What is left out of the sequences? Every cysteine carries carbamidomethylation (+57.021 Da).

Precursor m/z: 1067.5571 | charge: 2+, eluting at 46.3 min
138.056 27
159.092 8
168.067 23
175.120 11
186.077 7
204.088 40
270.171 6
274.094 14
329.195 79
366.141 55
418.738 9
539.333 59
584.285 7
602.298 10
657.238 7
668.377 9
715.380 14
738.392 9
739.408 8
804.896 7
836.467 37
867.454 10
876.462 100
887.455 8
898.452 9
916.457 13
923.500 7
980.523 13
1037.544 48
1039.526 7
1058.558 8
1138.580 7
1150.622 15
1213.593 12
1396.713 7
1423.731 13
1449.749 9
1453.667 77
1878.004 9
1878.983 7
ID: [+42.0106]-DPKLSWSQLGGSPAEPIPGR (prob. 98%)
Mods: acetylation on the N-terminus
Elemental formula: C95H148N26O30
Calculated mass: 2133.0855 Da
Mass error: +6.6 ppm
Explained intensity: 50%
Bond coverage: 11 of 19
Neutral mass: 2133.100 Da
Order not shown by the fragments: D1-K3, L4-Q8, P16-I17, P18-G19
Identified fragments: 175.120 y1, 329.195 y3, 539.333 y5, 668.377 y6, 739.408 y7, 836.467 y8, 923.500 y9, 980.523 y10, 1037.544 y11, 1150.622 y12, 876.462 y17 2+, 867.454 y17-H2O 2+, 1058.558 parent-H2O 2+, 159.092 immonium W

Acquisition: The sample was obtained from Homo sapiens. Fragmented by HCD.